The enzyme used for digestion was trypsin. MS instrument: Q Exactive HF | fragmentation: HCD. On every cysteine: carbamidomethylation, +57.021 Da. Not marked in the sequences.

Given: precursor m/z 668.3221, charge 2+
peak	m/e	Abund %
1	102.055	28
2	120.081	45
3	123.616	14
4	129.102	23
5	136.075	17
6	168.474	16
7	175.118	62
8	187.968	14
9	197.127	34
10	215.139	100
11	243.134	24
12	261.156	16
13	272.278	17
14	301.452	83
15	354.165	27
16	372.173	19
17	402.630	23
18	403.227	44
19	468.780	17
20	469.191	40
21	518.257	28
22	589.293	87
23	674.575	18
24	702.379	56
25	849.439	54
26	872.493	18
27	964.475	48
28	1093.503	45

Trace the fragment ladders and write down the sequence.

The precursor ion at m/z 668.3221 carries charge 2+, so its neutral mass is 1334.630 Da.

y series (read from the C-terminus; start 19.018, water plus a proton):
y1 175.118: +156.100 = R
y3 403.227: +228.109 = a gap that could be D + L/I, or E + V, or M + P
y4 518.257: +115.030 = D
y5 589.293: +71.036 = A
y6 702.379: +113.086 = L/I
y7 849.439: +147.060 = F
y8 964.475: +115.036 = D
y9 1093.503: +129.028 = E
Going from the last y ion to the whole peptide (MH+): 242.13 = a gap that could be E + L/I, or K + N

For the b series, read from the N-terminus and start from a proton (1.007):
b2 243.134: +242.127 = a gap that could be E + L/I, or K + N
b3 372.173: +129.039 = E

Result: [242.127]EDFLAD[228.109]R, incomplete where a mass is shown. I and L are not distinguished.

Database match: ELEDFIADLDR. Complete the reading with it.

242.127 Da is EL, whose residues add up to 242.127.
228.109 Da is LD, whose residues add up to 228.111.
The whole peptide comes to 1334.635 Da, against 1334.630 measured.

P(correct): 0.99
Fragment assignments:
m/z 175.118: y1
m/z 403.227: y3
m/z 518.257: y4
m/z 589.293: y5
m/z 702.379: y6
m/z 849.439: y7
m/z 964.475: y8
m/z 1093.503: y9
m/z 243.134: b2
m/z 372.173: b3
m/z 354.165: b3-H2O
m/z 469.191: b4-H2O
m/z 102.055: a1
m/z 215.139: a2
m/z 120.081: imm. F